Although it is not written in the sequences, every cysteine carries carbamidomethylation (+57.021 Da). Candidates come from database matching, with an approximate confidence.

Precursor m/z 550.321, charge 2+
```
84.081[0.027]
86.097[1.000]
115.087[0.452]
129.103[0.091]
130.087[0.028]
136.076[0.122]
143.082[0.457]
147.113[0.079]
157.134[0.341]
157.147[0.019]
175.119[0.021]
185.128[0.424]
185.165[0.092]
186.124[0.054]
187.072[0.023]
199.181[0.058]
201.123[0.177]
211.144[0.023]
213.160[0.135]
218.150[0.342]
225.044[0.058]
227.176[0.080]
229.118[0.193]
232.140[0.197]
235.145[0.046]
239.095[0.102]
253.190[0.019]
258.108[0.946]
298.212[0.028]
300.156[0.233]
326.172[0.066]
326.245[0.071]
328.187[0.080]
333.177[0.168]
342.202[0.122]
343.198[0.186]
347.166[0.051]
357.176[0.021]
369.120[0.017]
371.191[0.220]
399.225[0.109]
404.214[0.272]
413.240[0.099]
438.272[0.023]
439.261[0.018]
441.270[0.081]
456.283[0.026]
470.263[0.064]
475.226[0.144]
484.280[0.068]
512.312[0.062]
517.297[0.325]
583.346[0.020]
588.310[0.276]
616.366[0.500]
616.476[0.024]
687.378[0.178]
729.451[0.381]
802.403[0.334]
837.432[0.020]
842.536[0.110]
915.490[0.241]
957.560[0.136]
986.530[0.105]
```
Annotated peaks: 147.113 = y1 +K, 218.150 = y2 +A, 333.177 = y3 +D, 404.214 = y4 +A, 517.297 = y5 +I, 616.366 = y6 +V, 729.451 = y7 +L, 842.536 = y8 +L, 957.560 = y9 +D, 143.082 = b2 +AA, 258.108 = b3 +D, 371.191 = b4 +L, 484.280 = b5 +L, 583.346 = b6 +V, 129.103 = y1-H2O, 130.087 = y1-NH3, 201.123 = y2-NH3, 115.087 = a2, 343.198 = a4, 456.283 = a5, 185.165 = int(LV-CO), 187.072 = int(AD), 199.181 = int(LL-CO), 213.160 = int(LV), 227.176 = int(LL), 229.118 = int(DL), 300.156 = int(ADL), 326.245 = int(LLV), 342.202 = int(DLL), 399.225 = int(VIAD), 441.270 = int(DLLV), 84.081 = imm. K-NH3, 86.097 = imm. L/I
Possible identities:
  AADLLVIADAK, probability 0.99
Molecular formula: C49H86N12O16
Calculated monoisotopic mass: 1098.6285 Da
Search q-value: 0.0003
Observed mass: 1098.627 Da
Further peaks fit a co-eluting peptide: LALDVLQDGR/2 at m/z 550.31, with 175.119 = y1, 185.128 = b2, 232.140 = y2, 298.212 = b3, 347.166 = y3, 413.240 = b4, 475.226 = y4, 512.312 = b5, 588.310 = y5, 687.378 = y6, 802.403 = y7, 915.490 = y8, 986.530 = y9

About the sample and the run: This one is from Microbacterium sp. Experimental condition: strain: HG3. Peptides were produced with trypsin as the protease. The measurements were made on Q Exactive HF.